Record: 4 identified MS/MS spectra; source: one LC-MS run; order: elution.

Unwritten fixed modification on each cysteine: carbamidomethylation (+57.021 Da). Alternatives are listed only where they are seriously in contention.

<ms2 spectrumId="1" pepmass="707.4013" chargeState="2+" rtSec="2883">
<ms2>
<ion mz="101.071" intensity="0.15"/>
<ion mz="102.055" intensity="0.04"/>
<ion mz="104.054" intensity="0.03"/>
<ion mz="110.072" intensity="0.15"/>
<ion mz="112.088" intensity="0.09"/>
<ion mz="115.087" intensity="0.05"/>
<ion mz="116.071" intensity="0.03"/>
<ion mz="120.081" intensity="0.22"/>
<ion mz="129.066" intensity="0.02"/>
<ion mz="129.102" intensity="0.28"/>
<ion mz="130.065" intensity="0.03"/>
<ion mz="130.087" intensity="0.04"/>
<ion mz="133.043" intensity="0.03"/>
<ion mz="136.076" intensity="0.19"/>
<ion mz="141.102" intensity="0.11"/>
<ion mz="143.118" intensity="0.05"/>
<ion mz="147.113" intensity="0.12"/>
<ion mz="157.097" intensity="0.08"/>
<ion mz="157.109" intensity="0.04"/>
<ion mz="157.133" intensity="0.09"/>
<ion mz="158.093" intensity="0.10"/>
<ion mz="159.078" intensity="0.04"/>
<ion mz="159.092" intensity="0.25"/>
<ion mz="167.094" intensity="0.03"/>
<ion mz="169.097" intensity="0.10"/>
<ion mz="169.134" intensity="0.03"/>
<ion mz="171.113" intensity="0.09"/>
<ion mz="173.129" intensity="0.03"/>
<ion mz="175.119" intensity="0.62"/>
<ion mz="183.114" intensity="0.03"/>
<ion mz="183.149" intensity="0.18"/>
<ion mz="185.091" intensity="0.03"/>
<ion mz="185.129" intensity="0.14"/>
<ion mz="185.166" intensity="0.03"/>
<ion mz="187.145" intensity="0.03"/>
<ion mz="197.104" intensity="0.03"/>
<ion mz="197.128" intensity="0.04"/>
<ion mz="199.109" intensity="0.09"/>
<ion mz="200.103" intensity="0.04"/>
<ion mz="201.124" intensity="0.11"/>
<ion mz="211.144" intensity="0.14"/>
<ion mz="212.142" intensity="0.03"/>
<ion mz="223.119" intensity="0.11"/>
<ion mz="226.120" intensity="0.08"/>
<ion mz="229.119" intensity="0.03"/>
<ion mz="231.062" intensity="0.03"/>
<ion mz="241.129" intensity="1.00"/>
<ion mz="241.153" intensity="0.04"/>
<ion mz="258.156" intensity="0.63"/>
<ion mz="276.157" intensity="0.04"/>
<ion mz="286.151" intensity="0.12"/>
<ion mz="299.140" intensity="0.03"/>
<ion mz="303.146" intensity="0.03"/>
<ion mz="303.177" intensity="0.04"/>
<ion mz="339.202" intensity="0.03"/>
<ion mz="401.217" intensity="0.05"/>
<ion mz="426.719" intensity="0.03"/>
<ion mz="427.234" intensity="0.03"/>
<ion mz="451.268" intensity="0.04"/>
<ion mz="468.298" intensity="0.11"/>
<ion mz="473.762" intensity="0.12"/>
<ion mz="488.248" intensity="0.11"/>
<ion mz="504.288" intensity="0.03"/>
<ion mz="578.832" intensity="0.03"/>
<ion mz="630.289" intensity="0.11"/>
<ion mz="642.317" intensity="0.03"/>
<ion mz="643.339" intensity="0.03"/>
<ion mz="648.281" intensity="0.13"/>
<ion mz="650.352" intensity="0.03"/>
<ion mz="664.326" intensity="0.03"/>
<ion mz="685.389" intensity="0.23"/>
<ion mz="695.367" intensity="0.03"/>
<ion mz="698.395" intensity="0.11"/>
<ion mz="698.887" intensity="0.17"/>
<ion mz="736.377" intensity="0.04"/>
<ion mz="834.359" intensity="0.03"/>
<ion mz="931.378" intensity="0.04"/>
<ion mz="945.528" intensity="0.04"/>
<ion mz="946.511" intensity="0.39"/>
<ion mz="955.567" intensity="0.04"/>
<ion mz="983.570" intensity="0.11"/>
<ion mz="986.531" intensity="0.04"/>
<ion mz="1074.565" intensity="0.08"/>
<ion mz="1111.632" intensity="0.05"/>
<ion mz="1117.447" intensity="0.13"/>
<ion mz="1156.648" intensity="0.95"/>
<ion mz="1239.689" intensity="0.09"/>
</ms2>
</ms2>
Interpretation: TRPLPLSFAQQR [almost certain, 99%]
Monoisotopic mass: 1412.7888 Da; Precursor error: -0.6 ppm; Explained intensity: 59%
Fragment ions: 175.12 is y1 | 303.18 is y2 | 736.38 is y6 | 946.51 is y8 | 473.76 is y8^2 | 1156.65 is y10 | 578.83 is y10^2 | 258.16 is b2 | 468.30 is b4 | 983.57 is b9 | 1111.63 is b10 | 1239.69 is b11 | 157.11 is y1-18 | 158.09 is y1-17 | 286.15 is y2-17 | 241.13 is b2-17 | 451.27 is b4-17 | 698.40 is precursor-18^2 | 698.89 is precursor-17^2 | 173.13 is int(LS-28) | 183.11 is int(LS-18) | 183.15 is int(PL-28) | 200.10 is int(AQ) | 201.12 is int(LS) | 211.14 is int(PL) | 101.07 is imm(Q) | 112.09 is imm(R-17) | 120.08 is imm(F)

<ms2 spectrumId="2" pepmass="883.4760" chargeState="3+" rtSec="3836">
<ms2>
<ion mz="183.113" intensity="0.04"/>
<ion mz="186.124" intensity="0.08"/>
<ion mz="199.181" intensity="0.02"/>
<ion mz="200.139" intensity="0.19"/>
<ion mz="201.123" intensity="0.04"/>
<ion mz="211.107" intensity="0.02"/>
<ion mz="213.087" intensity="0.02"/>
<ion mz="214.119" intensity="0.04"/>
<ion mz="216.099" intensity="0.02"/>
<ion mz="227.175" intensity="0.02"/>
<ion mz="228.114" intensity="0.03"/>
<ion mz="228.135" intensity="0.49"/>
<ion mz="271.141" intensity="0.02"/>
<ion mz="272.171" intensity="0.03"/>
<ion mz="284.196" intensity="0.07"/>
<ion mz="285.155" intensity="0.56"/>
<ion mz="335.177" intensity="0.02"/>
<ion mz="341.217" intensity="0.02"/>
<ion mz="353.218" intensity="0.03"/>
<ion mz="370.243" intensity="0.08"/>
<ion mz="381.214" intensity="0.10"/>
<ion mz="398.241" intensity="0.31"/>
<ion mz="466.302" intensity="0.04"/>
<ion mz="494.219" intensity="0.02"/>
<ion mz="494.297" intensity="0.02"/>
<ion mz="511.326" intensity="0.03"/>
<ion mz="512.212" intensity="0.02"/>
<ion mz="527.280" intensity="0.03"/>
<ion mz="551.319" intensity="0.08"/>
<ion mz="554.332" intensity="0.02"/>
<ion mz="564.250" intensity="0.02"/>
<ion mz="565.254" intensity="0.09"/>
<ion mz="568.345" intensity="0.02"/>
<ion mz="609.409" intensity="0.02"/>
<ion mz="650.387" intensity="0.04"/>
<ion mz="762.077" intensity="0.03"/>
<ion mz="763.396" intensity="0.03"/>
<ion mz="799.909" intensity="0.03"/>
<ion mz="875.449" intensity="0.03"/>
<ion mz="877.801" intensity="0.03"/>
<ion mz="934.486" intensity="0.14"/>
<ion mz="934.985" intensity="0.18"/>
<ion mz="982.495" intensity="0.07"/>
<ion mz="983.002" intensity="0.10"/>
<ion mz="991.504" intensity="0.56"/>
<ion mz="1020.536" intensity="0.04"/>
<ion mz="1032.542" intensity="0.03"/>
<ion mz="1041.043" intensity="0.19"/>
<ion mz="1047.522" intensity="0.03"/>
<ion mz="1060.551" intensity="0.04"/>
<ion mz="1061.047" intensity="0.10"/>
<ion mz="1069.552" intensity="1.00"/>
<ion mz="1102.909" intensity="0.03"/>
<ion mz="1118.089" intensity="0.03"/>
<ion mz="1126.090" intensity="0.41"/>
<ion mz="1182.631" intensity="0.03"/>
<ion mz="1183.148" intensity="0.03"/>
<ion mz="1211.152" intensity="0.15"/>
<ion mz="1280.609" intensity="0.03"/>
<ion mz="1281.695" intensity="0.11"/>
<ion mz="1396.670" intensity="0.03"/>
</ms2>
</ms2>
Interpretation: NLGLLGVNTPAGQAAERPSASASTLPR [highly likely, 90%]
Monoisotopic mass: 2647.4042 Da; Precursor error: +0.8 ppm; Explained intensity: 87%
Fragment ions: 272.17 is y2 | 799.91 is y16^2 | 934.49 is y19^2 | 991.50 is y20^2 | 1041.04 is y21^2 | 1069.55 is y22^2 | 1126.09 is y23^2 | 1182.63 is y24^2 | 1211.15 is y25^2 | 228.14 is b2 | 285.16 is b3 | 398.24 is b4 | 511.33 is b5 | 568.35 is b6 | 875.45 is y18-17^2 | 982.50 is y20-18^2 | 983.00 is y20-17^2 | 1032.54 is y21-17^2 | 1060.55 is y22-18^2 | 1061.05 is y22-17^2 | 211.11 is b2-17 | 381.21 is b4-17 | 494.30 is b5-17 | 551.32 is b6-17 | 650.39 is b7-17 | 200.14 is a2 | 370.24 is a4 | 877.80 is precursor-17^3 | 186.12 is int(VN-28) | 199.18 is int(LL-28) | 214.12 is int(VN) | 216.10 is int(NT) | 227.18 is int(LL) | 271.14 is int(GVN) | 284.20 is int(LGL) | 341.22 is int(GLLG) | 934.99 is y19^2 13C

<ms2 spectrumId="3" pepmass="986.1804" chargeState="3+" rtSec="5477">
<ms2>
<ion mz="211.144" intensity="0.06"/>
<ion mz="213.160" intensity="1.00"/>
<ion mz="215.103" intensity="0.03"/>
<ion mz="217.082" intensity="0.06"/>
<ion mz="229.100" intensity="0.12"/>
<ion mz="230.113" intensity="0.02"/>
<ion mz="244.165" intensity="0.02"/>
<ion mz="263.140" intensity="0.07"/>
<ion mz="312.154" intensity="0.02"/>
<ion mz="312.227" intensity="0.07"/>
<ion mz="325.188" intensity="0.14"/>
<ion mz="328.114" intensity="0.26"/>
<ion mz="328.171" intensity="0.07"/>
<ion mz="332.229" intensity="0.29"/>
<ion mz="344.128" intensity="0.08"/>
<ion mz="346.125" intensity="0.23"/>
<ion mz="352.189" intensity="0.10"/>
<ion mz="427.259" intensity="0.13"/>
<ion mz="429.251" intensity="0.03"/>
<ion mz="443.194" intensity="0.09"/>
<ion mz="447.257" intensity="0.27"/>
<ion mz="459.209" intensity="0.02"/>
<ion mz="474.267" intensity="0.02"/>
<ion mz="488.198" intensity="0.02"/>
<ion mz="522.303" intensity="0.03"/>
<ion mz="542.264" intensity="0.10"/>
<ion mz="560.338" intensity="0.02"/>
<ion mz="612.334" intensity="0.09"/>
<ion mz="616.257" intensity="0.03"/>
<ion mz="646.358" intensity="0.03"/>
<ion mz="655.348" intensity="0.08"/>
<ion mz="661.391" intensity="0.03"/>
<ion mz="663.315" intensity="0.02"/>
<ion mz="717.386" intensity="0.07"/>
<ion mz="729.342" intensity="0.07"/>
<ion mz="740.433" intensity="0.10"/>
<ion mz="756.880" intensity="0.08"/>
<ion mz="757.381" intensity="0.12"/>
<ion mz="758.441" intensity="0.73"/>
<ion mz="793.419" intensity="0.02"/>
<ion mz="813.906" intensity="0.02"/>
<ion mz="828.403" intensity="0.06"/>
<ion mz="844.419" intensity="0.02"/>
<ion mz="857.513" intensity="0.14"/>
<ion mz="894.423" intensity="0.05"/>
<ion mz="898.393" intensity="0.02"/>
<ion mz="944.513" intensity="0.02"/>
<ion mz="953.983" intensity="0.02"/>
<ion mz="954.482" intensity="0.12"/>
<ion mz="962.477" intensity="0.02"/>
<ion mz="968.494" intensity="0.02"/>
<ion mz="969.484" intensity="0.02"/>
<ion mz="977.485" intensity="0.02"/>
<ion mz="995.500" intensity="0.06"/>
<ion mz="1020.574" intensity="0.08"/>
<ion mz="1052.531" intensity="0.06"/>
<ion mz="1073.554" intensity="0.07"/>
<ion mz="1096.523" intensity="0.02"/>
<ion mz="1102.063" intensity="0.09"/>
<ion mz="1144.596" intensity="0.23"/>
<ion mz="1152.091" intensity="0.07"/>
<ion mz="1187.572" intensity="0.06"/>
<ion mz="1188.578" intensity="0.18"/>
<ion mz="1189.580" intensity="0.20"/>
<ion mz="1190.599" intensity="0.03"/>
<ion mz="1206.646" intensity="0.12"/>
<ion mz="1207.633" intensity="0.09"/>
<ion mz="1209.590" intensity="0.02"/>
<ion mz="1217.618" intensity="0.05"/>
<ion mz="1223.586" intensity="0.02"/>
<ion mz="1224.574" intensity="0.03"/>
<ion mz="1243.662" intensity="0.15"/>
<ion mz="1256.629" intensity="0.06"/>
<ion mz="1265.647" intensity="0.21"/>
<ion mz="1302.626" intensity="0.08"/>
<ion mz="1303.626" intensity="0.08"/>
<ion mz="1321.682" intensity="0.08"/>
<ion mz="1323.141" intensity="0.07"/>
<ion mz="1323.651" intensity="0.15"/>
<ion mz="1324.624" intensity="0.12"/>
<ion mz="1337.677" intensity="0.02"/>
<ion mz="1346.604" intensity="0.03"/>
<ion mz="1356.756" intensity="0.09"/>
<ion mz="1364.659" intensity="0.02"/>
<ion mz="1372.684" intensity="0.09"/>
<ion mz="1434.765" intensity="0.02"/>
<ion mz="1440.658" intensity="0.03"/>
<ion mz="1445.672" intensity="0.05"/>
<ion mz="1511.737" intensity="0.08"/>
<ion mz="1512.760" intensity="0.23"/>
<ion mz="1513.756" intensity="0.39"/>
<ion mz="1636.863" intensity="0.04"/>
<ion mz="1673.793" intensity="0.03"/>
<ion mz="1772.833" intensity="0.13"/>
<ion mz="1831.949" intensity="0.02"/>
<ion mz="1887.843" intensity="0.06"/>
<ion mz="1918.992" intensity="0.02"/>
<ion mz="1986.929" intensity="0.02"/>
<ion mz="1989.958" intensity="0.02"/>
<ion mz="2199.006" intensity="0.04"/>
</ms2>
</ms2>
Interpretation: VLVDPMVVDASGHTTIDWYVPTLDGKK [almost certain, 99%]
Monoisotopic mass: 2955.5052 Da; Precursor error: +4.8 ppm; Explained intensity: 52%
Fragment ions: 332.23 is y3 | 447.26 is y4 | 560.34 is y5 | 661.39 is y6 | 758.44 is y7 | 857.51 is y8 | 429.25 is y8^2 | 1020.57 is y9 | 1206.65 is y10 | 1321.68 is y11 | 1434.77 is y12 | 1636.86 is y14 | 1052.53 is y19^2 | 1102.06 is y20^2 | 1265.65 is y23^2 | 1323.14 is y24^2 | 1372.68 is y25^2 | 213.16 is b2 | 312.23 is b3 | 427.26 is b4 | 655.35 is b6 | 968.49 is b9 | 740.43 is y7-18 | 1256.63 is y23-18^2 | 1302.63 is b13-18 | 215.10 is int(VD) | 229.10 is int(PM) | 263.14 is int(YV) | 312.15 is int(VDP) | 328.17 is int(PMV) | 344.13 is int(DPM) | 443.19 is int(VDPM) | 542.26 is int(PMVVD) | 612.33 is int(PTLDGK) | 1303.63 is b13-18 13C | 1323.65 is y24^2 13C
Likely co-fragmented peptide: AETDAQLVAENIATQLER, 2+, precursor 986.51. Ions: 488.20 is b5 | 616.26 is b6 | 717.39 is y6 | 729.34 is b7 | 944.51 is y8 | 1073.55 is y9 | 1144.60 is y10 | 1243.66 is y11 | 1356.76 is y12

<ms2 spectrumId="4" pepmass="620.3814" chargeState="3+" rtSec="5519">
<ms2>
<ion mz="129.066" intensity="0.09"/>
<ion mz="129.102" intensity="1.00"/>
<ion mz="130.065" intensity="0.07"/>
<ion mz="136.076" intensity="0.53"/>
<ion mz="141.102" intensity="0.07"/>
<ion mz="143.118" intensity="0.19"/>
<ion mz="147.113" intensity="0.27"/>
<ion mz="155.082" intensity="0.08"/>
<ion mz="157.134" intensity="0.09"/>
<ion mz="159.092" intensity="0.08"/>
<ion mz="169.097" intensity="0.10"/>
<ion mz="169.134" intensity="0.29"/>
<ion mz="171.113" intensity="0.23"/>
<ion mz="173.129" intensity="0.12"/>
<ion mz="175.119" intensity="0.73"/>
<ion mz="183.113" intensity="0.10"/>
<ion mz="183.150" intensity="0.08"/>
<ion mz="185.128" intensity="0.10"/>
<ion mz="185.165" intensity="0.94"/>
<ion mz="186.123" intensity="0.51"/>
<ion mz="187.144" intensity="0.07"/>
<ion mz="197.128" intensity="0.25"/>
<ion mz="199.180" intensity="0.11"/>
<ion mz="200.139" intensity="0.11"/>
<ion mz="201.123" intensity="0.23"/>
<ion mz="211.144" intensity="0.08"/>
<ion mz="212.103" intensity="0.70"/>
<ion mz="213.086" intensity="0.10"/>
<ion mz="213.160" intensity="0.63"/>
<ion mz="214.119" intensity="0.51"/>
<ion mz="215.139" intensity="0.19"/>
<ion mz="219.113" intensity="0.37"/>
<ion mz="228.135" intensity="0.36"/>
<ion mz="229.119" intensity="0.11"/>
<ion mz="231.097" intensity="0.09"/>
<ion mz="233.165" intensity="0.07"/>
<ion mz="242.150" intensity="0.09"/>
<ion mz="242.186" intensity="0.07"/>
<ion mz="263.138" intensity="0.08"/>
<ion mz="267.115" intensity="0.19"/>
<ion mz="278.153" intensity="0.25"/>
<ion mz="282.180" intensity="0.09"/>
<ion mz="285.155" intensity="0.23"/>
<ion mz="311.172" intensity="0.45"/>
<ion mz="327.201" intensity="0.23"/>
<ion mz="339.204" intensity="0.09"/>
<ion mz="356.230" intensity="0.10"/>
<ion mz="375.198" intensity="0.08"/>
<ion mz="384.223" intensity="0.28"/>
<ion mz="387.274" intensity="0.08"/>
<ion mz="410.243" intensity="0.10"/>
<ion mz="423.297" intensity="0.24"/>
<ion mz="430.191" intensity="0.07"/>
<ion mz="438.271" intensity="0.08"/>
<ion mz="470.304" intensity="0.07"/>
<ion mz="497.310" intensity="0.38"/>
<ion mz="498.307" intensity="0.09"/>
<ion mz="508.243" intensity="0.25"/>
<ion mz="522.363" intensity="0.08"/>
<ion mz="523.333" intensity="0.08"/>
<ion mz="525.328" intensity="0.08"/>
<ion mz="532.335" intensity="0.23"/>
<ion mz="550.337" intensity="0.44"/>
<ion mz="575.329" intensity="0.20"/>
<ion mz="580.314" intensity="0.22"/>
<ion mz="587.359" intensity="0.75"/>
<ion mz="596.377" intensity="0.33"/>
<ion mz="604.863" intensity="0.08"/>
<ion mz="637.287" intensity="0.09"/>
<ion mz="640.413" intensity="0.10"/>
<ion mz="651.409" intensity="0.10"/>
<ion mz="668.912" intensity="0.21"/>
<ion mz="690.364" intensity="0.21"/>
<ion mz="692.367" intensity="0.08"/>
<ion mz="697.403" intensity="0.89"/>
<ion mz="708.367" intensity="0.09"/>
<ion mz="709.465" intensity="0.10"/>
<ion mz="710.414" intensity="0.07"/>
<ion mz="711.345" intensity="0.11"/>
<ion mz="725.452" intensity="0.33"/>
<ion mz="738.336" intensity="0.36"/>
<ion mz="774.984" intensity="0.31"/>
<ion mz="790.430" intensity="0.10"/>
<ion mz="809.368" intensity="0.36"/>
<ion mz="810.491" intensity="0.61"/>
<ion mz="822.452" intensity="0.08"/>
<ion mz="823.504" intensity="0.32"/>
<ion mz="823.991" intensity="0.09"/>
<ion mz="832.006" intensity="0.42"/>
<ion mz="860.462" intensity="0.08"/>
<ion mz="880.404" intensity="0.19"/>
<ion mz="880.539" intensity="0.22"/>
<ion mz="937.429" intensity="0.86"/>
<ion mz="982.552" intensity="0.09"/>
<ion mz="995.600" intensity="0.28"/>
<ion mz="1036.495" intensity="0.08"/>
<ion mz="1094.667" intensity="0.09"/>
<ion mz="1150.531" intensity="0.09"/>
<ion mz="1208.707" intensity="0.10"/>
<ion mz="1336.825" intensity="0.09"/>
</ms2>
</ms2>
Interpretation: VPNVLKNVGKLFYVIR [almost certain, 99%]
Monoisotopic mass: 1858.1193 Da; Precursor error: +1.7 ppm; Explained intensity: 35%
Fragment ions: 175.12 is y1 | 387.27 is y3 | 550.34 is y4 | 697.40 is y5 | 810.49 is y6 | 995.60 is y8 | 498.31 is y8^2 | 1094.67 is y9 | 1208.71 is y10 | 604.86 is y10^2 | 1336.83 is y11 | 668.91 is y11^2 | 725.45 is y12^2 | 774.98 is y13^2 | 832.01 is y14^2 | 880.54 is y15^2 | 587.36 is y15^3 | 197.13 is b2 | 311.17 is b3 | 410.24 is b4 | 523.33 is b5 | 651.41 is b6 | 525.33 is b10^2 | 823.50 is y14-17^2 | 169.13 is a2 | 356.23 is int(LKN) | 136.08 is imm(Y)
Likely co-fragmented peptide: LVGGVAVINVGAATETEMK, 3+, precursor 620.34. Ions: 147.11 is y1 | 213.16 is b2 | 278.15 is y2 | 327.20 is b4 | 497.31 is b6 | 508.24 is y4 | 596.38 is b7 | 637.29 is y5 | 709.47 is b8 | 738.34 is y6 | 809.37 is y7 | 880.40 is y8 | 937.43 is y9 | 1036.50 is y10

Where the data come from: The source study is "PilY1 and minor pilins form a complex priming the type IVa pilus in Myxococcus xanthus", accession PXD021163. The sample was sourced from Myxococcus xanthus DK 1622. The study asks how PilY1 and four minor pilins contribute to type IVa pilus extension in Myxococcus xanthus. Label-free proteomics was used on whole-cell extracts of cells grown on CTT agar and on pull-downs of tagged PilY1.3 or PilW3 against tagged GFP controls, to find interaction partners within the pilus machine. The sample: strain: DK1622 derivative. Protein digestion was performed with trypsin. The experiment used Q Exactive as its mass spectrometer.